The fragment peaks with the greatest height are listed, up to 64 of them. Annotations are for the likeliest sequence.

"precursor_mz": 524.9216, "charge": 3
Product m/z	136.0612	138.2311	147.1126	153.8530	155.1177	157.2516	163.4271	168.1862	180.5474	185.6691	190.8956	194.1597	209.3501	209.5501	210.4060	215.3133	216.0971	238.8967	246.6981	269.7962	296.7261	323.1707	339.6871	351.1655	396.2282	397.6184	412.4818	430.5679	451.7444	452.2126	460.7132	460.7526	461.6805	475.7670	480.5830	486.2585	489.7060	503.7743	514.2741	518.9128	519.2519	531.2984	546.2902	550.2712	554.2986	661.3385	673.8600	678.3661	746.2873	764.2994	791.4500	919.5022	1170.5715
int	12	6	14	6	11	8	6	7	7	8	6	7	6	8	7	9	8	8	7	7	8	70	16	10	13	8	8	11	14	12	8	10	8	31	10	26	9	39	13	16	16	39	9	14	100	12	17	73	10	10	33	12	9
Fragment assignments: y9 2+ = 554.2986, y5 = 678.3661, y4 = 531.2984, y8 2+ = 503.7743, y6 = 791.4500, y12-H3PO4 2+ = 673.8600, precursor-H2O 3+ isotope = 519.2519, precursor-H2O 3+ = 518.9128, y5 2+ = 339.6871, y7-NH3 2+ = 451.7444, y1 = 147.1126, y4-NH3 = 514.2741, y6 2+ = 396.2282, y7 = 919.5022, y5-NH3 = 661.3385, b7-H2O = 764.2994, internal SQ = 216.0971
Best match: QGS(+79.97)ITSQLFNNRK
How sure: 0.99
Elemental formula: C63H106N21O24P | Precursor error: -1.7 ppm | Intensity explained: 52% | Observed mass: 1571.743 Da | Order not fixed by the main ion series: Q1-I4, N10-R12

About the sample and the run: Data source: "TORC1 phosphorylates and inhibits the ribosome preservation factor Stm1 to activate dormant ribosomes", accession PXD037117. Species in the dataset: Saccharomyces cerevisiae and Homo sapiens. MS used: Orbitrap Fusion Lumos.